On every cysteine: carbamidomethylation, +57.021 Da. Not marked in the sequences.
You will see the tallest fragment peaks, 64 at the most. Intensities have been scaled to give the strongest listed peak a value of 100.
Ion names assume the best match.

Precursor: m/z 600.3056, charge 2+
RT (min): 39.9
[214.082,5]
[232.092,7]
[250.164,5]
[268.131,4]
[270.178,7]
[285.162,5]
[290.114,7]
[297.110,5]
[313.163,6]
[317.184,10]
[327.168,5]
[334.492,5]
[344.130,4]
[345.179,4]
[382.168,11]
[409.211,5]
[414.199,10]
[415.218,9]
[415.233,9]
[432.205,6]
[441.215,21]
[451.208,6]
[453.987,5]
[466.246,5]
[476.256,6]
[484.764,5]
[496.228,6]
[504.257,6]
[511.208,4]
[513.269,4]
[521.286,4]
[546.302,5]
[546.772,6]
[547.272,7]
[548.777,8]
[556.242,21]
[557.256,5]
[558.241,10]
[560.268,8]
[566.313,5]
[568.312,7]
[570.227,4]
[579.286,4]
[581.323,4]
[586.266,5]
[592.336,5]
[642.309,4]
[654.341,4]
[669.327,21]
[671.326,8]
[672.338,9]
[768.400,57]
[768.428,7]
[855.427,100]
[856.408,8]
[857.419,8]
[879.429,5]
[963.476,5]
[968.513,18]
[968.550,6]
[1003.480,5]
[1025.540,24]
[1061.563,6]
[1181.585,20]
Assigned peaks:
* 214.082 = b3-H2O
* 232.092 = b3
* 317.184 = a4
* 327.168 = b4-H2O
* 345.179 = b4
* 414.199 = b5-H2O
* 415.218 = internal SVLD
* 432.205 = b5
* 441.215 = y3
* 476.256 = y8-NH3 2+
* 484.764 = y8 2+
* 504.257 = y9-H2O 2+
* 513.269 = y9 2+
* 556.242 = y4
* 669.327 = y5
* 768.400 = y6
* 855.427 = y7
* 968.513 = y8
* 1025.540 = y9
Match: SSGLSVLDYMK
Probability: 99%
PTMs: none | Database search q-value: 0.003 | Protein match: Histidinol dehydrogenase (hisD, Q57F99) | Residues: 379-389 | Organism: Brucella abortus | Precursor neutral mass: 1198.597 Da

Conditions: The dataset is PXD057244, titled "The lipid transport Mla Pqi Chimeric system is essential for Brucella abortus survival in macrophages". Species sampled: Brucella abortus. The sample: material: cell lysate; extract: Strep-tag affinity pull-down of MpcA (MagStrep XT beads). Digestion enzyme: trypsin. Measurements were performed with timsTOF Pro as the instrument.